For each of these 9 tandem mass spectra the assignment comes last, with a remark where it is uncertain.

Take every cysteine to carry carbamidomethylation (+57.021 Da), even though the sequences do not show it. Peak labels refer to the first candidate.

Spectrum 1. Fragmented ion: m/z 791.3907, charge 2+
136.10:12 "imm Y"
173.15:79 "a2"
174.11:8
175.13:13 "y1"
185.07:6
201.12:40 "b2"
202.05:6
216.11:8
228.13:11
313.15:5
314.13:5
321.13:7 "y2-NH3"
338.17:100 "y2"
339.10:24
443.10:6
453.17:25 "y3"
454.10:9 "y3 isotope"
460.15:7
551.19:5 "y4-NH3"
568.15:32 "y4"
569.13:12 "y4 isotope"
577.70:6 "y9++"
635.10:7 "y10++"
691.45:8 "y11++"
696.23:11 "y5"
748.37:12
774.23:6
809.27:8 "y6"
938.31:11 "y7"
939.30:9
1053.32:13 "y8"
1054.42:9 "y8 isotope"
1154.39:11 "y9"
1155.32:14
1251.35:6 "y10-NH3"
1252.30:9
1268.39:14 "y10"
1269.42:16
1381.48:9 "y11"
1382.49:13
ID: TVINTDELKN(+0.98)DYR [99%]
Mods: deamidation on N10; Theoretical neutral mass: 1580.7682 Da; Bonds covered: 11 of 12

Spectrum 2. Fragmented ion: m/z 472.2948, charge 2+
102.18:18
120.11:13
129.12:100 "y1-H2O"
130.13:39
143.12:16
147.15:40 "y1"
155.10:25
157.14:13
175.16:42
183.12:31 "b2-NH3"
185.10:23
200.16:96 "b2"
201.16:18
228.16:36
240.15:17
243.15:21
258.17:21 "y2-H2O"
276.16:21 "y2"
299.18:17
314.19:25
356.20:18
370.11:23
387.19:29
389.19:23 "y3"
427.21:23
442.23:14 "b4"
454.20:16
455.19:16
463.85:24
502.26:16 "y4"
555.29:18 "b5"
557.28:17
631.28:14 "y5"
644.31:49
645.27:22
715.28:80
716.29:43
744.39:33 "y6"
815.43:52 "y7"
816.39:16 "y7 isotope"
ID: KALQ(+0.98)IIQ(+0.98)K [99%]
Mods: deamidation on Q4 and deamidation on Q7; Theoretical neutral mass: 942.5750 Da; Bonds covered: 7 of 7

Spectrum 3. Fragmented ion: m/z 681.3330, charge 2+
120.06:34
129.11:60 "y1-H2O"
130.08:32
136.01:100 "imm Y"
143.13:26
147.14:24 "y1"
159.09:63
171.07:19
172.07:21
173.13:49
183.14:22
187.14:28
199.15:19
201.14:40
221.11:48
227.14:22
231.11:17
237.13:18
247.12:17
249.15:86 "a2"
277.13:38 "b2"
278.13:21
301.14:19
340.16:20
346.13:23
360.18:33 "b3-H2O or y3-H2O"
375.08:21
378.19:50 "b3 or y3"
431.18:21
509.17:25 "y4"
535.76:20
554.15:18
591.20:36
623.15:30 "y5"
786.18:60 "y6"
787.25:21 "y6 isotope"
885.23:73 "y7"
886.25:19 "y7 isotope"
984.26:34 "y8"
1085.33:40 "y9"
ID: LYTVVYNMCAK [99%]
Mods: only the fixed ones; Theoretical neutral mass: 1360.6519 Da; Bonds covered: 7 of 10

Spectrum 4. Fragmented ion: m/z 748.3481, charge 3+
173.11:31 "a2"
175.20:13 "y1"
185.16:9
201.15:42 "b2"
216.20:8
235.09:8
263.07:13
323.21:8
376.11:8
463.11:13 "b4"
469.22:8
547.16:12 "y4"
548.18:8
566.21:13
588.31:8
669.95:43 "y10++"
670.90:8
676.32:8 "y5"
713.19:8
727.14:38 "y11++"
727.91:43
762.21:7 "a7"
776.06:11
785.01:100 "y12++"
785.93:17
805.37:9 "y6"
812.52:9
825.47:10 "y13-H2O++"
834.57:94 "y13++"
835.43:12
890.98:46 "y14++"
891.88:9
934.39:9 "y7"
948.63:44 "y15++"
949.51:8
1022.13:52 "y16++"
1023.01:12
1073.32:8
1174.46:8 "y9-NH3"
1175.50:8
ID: AEFDIVN(+0.98)DFTREEEMQIR [99%]
Mods: deamidation on N7; Theoretical neutral mass: 2242.0212 Da; Bonds covered: 12 of 17

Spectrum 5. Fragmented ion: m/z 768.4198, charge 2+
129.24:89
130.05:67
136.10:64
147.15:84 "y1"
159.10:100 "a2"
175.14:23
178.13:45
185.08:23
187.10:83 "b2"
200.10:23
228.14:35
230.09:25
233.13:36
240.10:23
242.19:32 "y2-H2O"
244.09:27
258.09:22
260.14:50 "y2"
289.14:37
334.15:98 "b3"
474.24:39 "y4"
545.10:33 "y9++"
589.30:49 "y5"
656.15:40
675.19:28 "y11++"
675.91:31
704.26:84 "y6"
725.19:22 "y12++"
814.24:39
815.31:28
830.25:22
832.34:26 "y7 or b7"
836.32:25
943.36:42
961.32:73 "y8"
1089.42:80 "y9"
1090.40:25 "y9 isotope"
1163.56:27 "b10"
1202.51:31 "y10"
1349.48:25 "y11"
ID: SVFLKEQN(+0.98)DTLIK [95%]; alternatively SVFLKEQ(+0.98)NDTLIK [5%]
Mods: deamidation on N8; Theoretical neutral mass: 1534.8243 Da; Bonds covered: 11 of 12

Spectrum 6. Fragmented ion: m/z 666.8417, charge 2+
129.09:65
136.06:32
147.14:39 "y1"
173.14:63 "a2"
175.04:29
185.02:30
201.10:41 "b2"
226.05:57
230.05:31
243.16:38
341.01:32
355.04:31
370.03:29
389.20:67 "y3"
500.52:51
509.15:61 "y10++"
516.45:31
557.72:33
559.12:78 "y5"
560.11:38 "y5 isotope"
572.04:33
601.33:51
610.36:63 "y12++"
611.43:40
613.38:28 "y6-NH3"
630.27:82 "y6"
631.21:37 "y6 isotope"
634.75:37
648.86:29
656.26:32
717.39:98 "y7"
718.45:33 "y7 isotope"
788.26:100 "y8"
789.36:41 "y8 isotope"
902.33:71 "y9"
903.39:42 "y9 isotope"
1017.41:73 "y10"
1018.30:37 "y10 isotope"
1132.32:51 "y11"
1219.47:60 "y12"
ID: ISDN(+0.98)NASAGINKK [50%]; alternatively ISDNN(+0.98)ASAGINKK [50%]

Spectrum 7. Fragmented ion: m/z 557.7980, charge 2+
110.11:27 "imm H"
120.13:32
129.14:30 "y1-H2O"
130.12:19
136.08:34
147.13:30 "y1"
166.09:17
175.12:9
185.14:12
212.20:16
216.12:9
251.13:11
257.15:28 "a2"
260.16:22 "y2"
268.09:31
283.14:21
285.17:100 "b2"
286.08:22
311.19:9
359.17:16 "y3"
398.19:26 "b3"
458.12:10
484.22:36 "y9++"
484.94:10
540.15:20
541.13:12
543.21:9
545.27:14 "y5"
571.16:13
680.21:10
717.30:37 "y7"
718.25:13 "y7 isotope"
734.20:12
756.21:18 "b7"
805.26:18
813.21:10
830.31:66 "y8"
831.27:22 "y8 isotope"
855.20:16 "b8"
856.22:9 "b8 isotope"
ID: FHLGN(+0.98)GEVIK [99%]
Mods: deamidation on N5; Theoretical neutral mass: 1113.5819 Da; Bonds covered: 7 of 9

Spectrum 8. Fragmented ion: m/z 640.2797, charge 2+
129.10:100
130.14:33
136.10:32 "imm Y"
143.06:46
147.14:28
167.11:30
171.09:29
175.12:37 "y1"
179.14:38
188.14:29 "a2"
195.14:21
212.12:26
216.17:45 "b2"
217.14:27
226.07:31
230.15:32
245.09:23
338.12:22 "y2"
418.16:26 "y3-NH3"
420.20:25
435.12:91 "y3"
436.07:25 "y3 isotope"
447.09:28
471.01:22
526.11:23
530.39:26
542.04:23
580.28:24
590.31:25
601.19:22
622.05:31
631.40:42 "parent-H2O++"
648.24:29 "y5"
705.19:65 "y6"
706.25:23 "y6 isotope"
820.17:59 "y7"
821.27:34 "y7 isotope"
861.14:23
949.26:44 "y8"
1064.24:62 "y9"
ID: NTDEN(+0.98)GNVPYR [98%]
Mods: deamidation on N5; Theoretical neutral mass: 1278.5477 Da; Bonds covered: 8 of 10

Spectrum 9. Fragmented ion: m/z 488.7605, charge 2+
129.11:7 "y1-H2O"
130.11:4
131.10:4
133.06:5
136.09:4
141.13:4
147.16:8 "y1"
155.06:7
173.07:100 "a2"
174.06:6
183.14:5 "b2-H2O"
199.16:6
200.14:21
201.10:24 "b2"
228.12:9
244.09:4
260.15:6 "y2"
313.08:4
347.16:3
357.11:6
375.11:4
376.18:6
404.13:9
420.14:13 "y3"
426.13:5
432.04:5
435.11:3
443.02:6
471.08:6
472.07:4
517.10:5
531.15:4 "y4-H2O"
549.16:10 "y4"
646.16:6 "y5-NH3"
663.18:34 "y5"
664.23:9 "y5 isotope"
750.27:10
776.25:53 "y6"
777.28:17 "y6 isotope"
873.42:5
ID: SLLNECLK [99%]
Mods: only the fixed ones; Theoretical neutral mass: 975.5059 Da; Bonds covered: 6 of 7

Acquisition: This one is from Plasmodium berghei anka. The study examines the role of the SKP1/Cullin1/FBXO1 E3 ubiquitin ligase complex across Plasmodium berghei development. These runs are anti-HA co-immunoprecipitations of HA-tagged complex components (for example RBX1, SKP1, FBXO1, FBXL2, CDPK1) from purified gametocytes or ookinetes, compared with untagged wild-type controls, to identify interacting proteins. Fragments were measured at unit resolution, so match them within 0.5 m/z.